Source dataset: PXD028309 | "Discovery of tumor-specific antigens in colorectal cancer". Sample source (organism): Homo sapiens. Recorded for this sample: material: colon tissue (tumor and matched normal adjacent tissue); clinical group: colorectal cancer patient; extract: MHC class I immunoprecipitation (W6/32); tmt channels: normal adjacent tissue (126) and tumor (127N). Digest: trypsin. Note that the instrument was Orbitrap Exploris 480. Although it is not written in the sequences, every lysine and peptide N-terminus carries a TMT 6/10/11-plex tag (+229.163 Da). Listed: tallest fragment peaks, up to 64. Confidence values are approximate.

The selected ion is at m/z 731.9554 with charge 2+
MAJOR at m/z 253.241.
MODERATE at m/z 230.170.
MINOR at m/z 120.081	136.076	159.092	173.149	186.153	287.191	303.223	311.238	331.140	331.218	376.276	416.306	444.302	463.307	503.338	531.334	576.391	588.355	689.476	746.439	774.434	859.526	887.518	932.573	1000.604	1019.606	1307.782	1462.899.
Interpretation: TLSGWILSK
Estimated probability: 99%
Other contenders: nothing close
PTMs: only the fixed ones
Monoisotopic mass: 1461.8961 Da
Precursor error: +0.1 ppm
Intensity explained: 46%
Bonds covered: 8 of 8
Protein match: Calnexin (CANX, P27824)
Precursor neutral mass: 1461.896 Da
Specificity: one end was not made by the enzyme
Order taken from the database: none
Explained peaks: 159.092 imm(W) | 230.170 intact tag | 303.223 a1 | 331.140 internal SGW | 331.218 b1 | 376.276 y1 | 416.306 a2 | 444.302 b2 | 463.307 y2 | 503.338 a3 | 531.334 b3 | 576.391 y3 | 588.355 b4 | 689.476 y4 | 746.439 a5 | 774.434 b5 | 859.526 a6 | 887.518 b6 | 932.573 y6 | 1000.604 b7 | 1019.606 y7 | 1462.899 prec